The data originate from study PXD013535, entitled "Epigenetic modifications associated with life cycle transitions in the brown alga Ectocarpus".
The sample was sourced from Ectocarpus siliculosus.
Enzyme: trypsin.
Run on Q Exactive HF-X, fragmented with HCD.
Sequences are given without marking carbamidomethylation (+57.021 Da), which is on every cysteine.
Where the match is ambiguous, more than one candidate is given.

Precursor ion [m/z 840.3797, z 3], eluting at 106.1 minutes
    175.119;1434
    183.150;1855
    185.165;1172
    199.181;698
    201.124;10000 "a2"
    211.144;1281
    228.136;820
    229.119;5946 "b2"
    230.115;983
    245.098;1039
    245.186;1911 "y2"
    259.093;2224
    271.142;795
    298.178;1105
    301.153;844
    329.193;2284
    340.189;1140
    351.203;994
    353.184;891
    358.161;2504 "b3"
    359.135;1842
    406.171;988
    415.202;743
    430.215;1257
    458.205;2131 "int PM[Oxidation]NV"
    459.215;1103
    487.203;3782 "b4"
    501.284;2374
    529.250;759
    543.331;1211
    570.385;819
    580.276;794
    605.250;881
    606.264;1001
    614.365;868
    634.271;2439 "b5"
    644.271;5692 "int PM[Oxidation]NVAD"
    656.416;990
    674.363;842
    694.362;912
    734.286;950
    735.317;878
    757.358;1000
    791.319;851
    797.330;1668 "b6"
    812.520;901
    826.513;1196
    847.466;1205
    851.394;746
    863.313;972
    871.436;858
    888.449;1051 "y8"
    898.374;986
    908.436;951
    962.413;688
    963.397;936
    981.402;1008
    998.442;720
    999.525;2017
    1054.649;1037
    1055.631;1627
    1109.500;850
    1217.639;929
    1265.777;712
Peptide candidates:
1. DIEEFYTTQVEEM[Oxidation]PM[Oxidation]NVADLI [probable, 90%]
Modifications: oxidation on M13 and oxidation on M15 | Chemical formula: C109H167N23O41S2 | Calculated monoisotopic mass: 2518.1131 Da | Matched intensity: 39% | Cleavages seen: 7 of 20 | Protein: RNA helicase (EIF4A, D7FQL1) | Position in protein: 384-404 | Protein's organism: Ectocarpus siliculosus | Neutral mass: 2518.117 Da